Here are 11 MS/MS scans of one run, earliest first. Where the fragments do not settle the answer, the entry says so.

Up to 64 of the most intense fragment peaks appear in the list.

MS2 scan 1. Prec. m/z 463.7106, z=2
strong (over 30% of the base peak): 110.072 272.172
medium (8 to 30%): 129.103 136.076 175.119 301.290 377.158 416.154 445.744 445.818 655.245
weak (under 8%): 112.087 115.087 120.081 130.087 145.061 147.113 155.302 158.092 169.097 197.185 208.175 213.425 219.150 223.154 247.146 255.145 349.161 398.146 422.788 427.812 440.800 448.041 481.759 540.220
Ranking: {"Q[-17.0265]QHYDPR": 0.25, "QQ[-17.0265]HYDPR": 0.25}
Assigned peaks, taking the likeliest candidate: immonium H 110.072 | immonium R-17 112.087 | immonium Y 136.076 | y1-17 158.092 | y1 175.119 | y2-17 255.145 | y2 272.172 | a3 349.161 | b3 377.158 | int. HYD 416.154 | b4 540.220 | b5 655.245

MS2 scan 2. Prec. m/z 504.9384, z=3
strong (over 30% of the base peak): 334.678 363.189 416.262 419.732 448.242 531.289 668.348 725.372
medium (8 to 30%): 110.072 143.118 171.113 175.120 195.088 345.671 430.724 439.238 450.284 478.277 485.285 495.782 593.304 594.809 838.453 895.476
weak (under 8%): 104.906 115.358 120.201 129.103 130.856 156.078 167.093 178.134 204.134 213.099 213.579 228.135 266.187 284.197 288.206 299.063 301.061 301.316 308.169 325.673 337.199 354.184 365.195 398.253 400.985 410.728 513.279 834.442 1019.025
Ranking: unassigned

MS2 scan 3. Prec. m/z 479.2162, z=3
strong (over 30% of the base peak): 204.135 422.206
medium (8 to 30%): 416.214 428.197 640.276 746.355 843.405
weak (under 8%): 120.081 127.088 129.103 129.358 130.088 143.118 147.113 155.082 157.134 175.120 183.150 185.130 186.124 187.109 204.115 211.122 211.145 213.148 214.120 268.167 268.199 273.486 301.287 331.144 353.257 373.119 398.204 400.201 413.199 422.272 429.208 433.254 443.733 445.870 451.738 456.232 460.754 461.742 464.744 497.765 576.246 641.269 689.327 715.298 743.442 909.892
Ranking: none found

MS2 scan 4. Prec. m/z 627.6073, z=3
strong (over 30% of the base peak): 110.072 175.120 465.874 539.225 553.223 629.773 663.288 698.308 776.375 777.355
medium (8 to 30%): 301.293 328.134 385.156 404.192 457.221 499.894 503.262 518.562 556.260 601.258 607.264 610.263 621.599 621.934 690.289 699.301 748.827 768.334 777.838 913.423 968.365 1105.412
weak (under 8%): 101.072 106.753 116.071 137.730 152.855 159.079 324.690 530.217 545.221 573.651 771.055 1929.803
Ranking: {"C[+39.9949]ALGTHGC[+57.0215]QHIC[+57.0215]VNDR": 0.70}
Assigned peaks: immonium Q 101.072 | immonium H 110.072 | int. GT 159.079 | y1 175.120 | b3 328.134 | b4 385.156 | y3 404.192 | y7^2 457.221 | y4 503.262 | y13^3 518.562 | b10^2 553.223 | y14^3 556.260 | y9^2 601.258 | prec-18^3 621.599 | prec-17^3 621.934 | y10^2 629.773 | y5 663.288 | y11^2 698.308 | y12^2 748.827 | y13-18^2 768.334 | y6 776.375 | y7 913.423 | b9 968.365 | b10 1105.412

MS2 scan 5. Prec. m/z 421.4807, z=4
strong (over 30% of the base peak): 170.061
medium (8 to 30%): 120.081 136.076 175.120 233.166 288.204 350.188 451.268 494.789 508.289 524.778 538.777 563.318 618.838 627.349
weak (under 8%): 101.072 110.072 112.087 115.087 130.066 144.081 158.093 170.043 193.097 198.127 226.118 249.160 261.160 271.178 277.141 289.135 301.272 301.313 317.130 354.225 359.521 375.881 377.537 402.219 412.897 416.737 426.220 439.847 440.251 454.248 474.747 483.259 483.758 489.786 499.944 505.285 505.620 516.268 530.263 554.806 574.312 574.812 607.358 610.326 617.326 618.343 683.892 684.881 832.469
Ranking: not identified

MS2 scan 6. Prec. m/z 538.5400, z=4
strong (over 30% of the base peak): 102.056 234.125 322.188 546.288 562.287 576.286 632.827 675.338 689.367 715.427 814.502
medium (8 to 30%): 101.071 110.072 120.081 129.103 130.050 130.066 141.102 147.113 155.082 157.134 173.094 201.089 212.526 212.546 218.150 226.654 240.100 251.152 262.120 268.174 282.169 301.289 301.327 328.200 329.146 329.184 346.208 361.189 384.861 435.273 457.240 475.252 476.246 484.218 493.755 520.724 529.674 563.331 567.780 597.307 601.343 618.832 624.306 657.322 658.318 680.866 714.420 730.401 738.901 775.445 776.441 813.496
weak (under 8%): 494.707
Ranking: {"AIHIQAEN[-17.0265]GPHLLVEAEQAK": 0.65}
Assigned peaks: immonium Q 101.071 | immonium E 102.056 | immonium H 110.072 | y1-18 129.103 | y1 147.113 | int. GP 155.082 | a2 157.134 | int. AE-28 173.094 | int. AE 201.089 | y2 218.150 | int. IH 251.152 | b5^2 282.169 | b3 322.188 | y3-18 328.200 | int. QAE 329.146 | y3-17 329.184 | y3 346.208 | b4 435.273 | y4-18 457.240 | y4 475.252 | y5 546.288 | b5 563.331 | b11^2 576.286 | b12^2 632.827 | y6-18 657.322 | y6 675.338 | b13^2 689.367 | b14^2 738.901

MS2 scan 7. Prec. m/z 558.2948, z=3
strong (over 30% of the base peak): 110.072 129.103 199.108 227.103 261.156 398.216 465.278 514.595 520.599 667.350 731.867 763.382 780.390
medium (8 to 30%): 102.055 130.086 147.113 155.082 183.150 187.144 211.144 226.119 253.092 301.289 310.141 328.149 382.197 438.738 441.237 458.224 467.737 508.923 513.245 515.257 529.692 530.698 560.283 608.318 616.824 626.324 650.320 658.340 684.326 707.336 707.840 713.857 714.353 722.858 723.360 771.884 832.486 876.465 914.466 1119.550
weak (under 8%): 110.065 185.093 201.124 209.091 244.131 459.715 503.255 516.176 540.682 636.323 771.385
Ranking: {"LPETLNELHLDHNK": 0.99}
Source protein: Biglycan (BGN, P21810); Residues: 227-240; Protein's organism: Homo sapiens
Assigned peaks: immonium E 102.055 | immonium H 110.072 | y1-18 129.103 | y1-17 130.086 | y1 147.113 | a2 183.150 | int. PE-28 199.108 | int. PE-18 209.091 | b2 211.144 | int. PE 227.103 | y2-17 244.131 | int. DH 253.092 | y2 261.156 | int. PET-18 310.141 | int. PET 328.149 | y6^2 382.197 | y3 398.216 | y7^2 438.738 | b4 441.237 | int. ETLN 458.224 | y8^2 503.255 | y4 513.245 | y13^3 520.599 | y9^2 560.283 | y5-18 608.318 | y10^2 616.824 | y5 626.324 | y11-18^2 658.340 | y11^2 667.350 | y12-18^2 722.858 | y12-17^2 723.360 | y12^2 731.867 | y6 763.382 | y13-18^2 771.385 | y13-17^2 771.884 | y13^2 780.390 | y7 876.465 | y9 1119.550

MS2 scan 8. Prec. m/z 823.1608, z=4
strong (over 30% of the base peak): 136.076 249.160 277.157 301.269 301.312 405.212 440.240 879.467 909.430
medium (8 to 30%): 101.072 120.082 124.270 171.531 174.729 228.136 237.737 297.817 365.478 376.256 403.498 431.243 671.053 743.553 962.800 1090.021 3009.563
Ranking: {"YIQVVYLHNNNISVVGSSDFC[+57.0215]PPGHN[+0.9840]TKK at M+1": 0.15, "YIQVVYLHNN[+0.9840]NISVVGSSDFC[+57.0215]PPGHN[+0.9840]TKK": 0.15, "YIQVVYLHN[+0.9840]NNISVVGSSDFC[+57.0215]PPGHN[+0.9840]TKK": 0.15, "YIQVVYLHNNN[+0.9840]ISVVGSSDFC[+57.0215]PPGHN[+0.9840]TKK": 0.10}
Assigned peaks, taking the likeliest candidate: immonium Q 101.072 | immonium F 120.082 | immonium Y 136.076 | int. QV 228.136 | a2 249.160 | b2 277.157 | y3 376.256 | b3 405.212 | y8^2 440.240 | y8 879.467 | y17^2 909.430

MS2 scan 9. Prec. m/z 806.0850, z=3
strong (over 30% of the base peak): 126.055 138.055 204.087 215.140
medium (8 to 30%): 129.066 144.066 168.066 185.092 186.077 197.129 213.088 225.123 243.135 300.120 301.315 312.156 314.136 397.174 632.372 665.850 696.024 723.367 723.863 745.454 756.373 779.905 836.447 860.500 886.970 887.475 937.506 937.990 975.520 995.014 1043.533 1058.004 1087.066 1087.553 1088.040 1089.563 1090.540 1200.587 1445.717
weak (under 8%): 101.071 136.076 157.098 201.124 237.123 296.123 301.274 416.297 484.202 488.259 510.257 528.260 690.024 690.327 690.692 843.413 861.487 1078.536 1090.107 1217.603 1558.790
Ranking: {"EISPDTTLLDLQNN[+0.9840]DISELRK at M+1": 0.90}
Source protein: Biglycan (BGN, P21810); Residues: 87-107; Protein's organism: Homo sapiens
Assigned peaks: immonium Q 101.071 | int. SP-28 157.098 | int. SP 185.092 | int. IS 201.124 | int. PD 213.088 | a2 215.140 | b2-18 225.123 | b2 243.135 | int. PDT-18 296.123 | int. SPD 300.120 | b3-18 312.156 | int. PDT 314.136 | y3 416.297 | y8^2 488.259 | y5 632.372 | y11^2 665.850 | y18^3 696.024 | y12^2 723.367 | y12^2 M+1 723.863 | y6 745.454 | y13^2 779.905 | y14^2 836.447 | y7 860.500 | y15^2 886.970 | y15^2 M+1 887.475 | y16^2 937.506 | y8 975.520 | y17^2 995.014 | y18^2 1043.533 | y19-17^2 1078.536 | y19^2 1087.066 | y9 1089.563 | y10-17 1200.587 | y10 1217.603 | y12 1445.717 | y13 1558.790

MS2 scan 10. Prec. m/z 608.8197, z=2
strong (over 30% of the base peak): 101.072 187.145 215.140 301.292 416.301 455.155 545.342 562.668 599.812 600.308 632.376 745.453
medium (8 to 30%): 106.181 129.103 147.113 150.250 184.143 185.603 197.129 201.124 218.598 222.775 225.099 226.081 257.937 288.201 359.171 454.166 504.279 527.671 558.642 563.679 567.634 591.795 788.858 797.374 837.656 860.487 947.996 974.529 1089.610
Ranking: {"QNNDISELRK": 0.99}
Source protein: Biglycan (BGN, P21810); Residues: 98-107; Protein's organism: Homo sapiens
Assigned peaks: a1 101.072 | y1-18 129.103 | y1 147.113 | int. IS 201.124 | b2-18 225.099 | b2-17 226.081 | y3 416.301 | b4-18 454.166 | b4-17 455.155 | y4 545.342 | prec-18^2 599.812 | prec-17^2 600.308 | y5 632.376 | y6 745.453 | y7 860.487 | y8 974.529

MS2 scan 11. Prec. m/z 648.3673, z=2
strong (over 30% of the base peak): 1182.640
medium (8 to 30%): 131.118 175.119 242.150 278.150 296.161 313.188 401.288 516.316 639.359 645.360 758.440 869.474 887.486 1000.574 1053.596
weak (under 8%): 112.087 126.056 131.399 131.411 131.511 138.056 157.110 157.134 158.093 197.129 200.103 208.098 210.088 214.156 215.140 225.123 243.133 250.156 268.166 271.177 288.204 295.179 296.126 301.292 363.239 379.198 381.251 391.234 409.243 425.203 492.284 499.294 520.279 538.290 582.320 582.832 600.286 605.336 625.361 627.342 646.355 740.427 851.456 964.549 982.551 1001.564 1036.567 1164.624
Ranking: no reliable match

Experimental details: Sample species: Homo sapiens. The sample: material: articular cartilage; clinical group: normal (Collins grade 0-1); treatment: no treatment; time: 21 days culture; medium: low-glucose phenol red-free DMEM. Proteolytic enzyme: trypsin. Spectra were recorded on Q Exactive HF-X using HCD fragmentation.